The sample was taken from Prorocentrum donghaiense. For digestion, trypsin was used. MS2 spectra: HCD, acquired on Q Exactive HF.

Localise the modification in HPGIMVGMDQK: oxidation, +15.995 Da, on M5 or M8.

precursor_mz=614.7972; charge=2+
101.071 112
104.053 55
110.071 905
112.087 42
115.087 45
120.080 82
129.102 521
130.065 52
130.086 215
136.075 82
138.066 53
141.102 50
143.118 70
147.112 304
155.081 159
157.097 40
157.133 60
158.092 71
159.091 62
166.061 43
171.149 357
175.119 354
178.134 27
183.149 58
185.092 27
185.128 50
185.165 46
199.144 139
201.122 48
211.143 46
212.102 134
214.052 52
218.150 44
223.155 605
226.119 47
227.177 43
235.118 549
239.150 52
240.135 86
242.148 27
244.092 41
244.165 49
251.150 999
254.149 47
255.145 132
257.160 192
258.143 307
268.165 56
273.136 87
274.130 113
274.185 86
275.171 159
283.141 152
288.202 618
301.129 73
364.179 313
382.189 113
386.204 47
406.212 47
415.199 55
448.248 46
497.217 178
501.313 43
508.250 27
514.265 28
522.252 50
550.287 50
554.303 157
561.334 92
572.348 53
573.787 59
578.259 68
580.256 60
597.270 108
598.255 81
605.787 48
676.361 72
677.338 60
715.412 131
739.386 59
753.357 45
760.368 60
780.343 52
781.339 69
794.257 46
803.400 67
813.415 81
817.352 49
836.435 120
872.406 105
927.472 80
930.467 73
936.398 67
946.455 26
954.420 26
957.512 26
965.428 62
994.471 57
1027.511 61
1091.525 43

y5 at 578.259 and y6 at 677.338 can be matched with the modification on M5, but not with it on M8. The modification is on M5: HPGIM[Oxidation]VGMDQK.

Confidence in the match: strong, 90%
Peak assignments: 110.071 [immonium H], 235.118 [b2], 129.102 [y1-H2O], 258.143 [y2-NH3], 147.112 [y1], 130.086 [y1-NH3], 257.160 [y2-H2O], 275.171 [y2], 274.130 [b3-H2O], 101.071 [immonium Q], 930.467 [y9-CH4SO], 578.259 [y5], 936.398 [b9-H2O], 677.338 [y6], 760.368 [y7-CH4SO], 994.471 [y9], 268.165 [int(PGI)], 415.199 [int(PGIM[Oxidation])], 104.053 [immonium M], 605.787 [parent-H2O(2+)], 1091.525 [y10], 954.420 [b9]